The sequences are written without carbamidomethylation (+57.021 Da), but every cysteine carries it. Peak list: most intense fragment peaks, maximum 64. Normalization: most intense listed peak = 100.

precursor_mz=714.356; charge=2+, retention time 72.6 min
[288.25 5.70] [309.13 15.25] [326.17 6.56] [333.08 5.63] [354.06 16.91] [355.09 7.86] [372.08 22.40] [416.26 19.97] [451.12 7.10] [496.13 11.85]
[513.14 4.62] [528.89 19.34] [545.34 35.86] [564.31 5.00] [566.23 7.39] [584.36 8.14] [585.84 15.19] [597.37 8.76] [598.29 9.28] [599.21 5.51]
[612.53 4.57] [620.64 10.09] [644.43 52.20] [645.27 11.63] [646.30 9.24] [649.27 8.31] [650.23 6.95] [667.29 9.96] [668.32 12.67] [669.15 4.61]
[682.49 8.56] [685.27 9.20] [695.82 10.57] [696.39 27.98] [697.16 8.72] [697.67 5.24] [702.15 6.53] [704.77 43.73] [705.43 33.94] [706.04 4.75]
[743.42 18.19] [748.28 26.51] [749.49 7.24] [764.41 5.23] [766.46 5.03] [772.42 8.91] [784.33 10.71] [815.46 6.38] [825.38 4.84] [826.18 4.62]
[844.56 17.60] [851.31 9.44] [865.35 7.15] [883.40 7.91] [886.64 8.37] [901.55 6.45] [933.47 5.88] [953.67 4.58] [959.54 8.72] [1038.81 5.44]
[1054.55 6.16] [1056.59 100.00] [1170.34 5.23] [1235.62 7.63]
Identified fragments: 288.25 = y2 | 354.06 = b4-H2O | 372.08 = b4 | 416.26 = y3 | 451.12 = b5-H2O | 528.89 = y9 2+ | 545.34 = y4 | 566.23 = b6-H2O | 584.36 = b6 | 585.84 = y10 2+ | 644.43 = y5 | 645.27 = y5 iso1 | 667.29 = b7-H2O | 668.32 = b7-NH3 | 669.15 = b7-NH3 iso1 | 685.27 = b7 | 705.43 = precursor-H2O 2+ | 743.42 = y6 | 766.46 = b8-H2O | 784.33 = b8 | 844.56 = y7 | 865.35 = b9-H2O | 883.40 = b9 | 959.54 = y8 | 1056.59 = y9 | 1235.62 = b12-H2O
Call: EGANPDTVVEQLR
Probability: 99%
Other possibilities: none
Calculated monoisotopic mass: 1426.7052 Da
Intensity explained: 58%
Order not shown by the fragments: E1-A3, L12-R13

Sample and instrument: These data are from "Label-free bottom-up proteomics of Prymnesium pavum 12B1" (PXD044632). Sample source (organism): Prymnesium parvum. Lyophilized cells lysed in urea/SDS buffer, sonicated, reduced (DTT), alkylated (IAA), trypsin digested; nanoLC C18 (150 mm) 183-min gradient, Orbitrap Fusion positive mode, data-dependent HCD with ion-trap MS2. Sample details: strain: 12B1; material: lyophilized cell pellet; extract: tryptic peptides (urea/SDS lysate). The protease here was trypsin. Instrument and fragmentation method: Orbitrap Fusion, CID. MS2 resolution: low (0.5 m/z tolerance).